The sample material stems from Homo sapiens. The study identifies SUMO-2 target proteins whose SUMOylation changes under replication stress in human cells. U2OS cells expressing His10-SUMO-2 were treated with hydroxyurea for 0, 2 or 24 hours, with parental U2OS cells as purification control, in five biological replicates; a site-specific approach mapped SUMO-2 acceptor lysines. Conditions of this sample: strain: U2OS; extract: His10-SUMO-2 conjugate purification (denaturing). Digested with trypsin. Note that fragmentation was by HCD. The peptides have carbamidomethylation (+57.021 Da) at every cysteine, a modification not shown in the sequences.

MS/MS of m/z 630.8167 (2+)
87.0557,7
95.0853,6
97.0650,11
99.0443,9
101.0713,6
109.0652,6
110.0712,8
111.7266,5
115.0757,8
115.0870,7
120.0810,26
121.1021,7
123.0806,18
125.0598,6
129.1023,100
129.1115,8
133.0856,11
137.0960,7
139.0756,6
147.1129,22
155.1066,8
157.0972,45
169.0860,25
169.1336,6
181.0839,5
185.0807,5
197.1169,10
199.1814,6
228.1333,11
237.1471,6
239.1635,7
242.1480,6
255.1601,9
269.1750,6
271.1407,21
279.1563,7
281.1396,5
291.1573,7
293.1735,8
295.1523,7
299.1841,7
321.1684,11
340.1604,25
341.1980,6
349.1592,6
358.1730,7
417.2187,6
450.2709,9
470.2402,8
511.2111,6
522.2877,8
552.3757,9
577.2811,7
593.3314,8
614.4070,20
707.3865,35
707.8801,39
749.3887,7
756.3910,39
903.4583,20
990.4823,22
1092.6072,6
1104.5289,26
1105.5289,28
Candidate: (+43.01)-INSFYAFEVK
Probability: 99%
Chemical formula: C60H85N13O17 | Theoretical neutral mass: 1259.6186 Da | Explained intensity: 47% | Bond coverage: 7 of 9 | Taxon: Homo sapiens | Observed mass: 1259.619 Da | Residues the ladder does not order: F7-V9
Explained peaks: 87.0557: imm N; 120.0810: imm F; 129.1023: a1; 147.1129: y1; 157.0972: b1; 271.1407: b2; 340.1604: b3-H2O; 358.1730: b3; 522.2877: y4; 593.3314: y5; 756.3910: y6; 903.4583: y7; 990.4823: y8; 1104.5289: y9; 1105.5289: y9 isotope